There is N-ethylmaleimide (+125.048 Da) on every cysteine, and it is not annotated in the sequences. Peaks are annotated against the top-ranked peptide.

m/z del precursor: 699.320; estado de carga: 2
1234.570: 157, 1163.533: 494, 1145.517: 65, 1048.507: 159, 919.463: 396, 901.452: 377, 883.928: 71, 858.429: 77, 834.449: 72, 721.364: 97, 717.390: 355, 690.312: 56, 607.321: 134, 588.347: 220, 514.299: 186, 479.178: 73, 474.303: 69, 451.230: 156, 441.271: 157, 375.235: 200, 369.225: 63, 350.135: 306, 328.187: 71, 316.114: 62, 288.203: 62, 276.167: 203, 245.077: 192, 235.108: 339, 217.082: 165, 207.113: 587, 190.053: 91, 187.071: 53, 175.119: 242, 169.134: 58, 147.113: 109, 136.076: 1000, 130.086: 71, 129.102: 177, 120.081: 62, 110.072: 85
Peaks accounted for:
175.12 → y1 +R
276.17 → y2 +T
375.24 → y3 +V
474.30 → y4 +V
588.35 → y5 +N
717.39 → y6 +E
919.46 → y7 +W[+15.9949]
1048.51 → y8 +E
1163.53 → y9 +D
1234.57 → y10 +A
235.11 → b2 +YA
350.14 → b3 +D
479.18 → b4 +E
901.45 → y7-H2O
451.23 → y7-H2O²⁺
1145.52 → y9-H2O
207.11 → a2
690.31 → parent-H2O²⁺
187.07 → AD internal
217.08 → DE-CO internal
245.08 → DE internal
316.11 → ADE internal
136.08 → imm Y
Top candidate: YADEW[+15.9949]ENVVTR [0.90]
PTMs: oxidation on W5
Calculated mass: 1396.6259 Da
Share of listed intensity explained: 78%
Bond coverage: 10 of 10
Taxon: Drosophila melanogaster
Order not shown by the fragments: none

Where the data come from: The biological material was derived from Drosophila melanogaster. Conditions of this sample: strain: S2R+; material: cells; genotype: control knockdown (lacZ dsRNA). Protease used: trypsin. Spectra were acquired by HCD fragmentation; the instrument was Q Exactive Plus.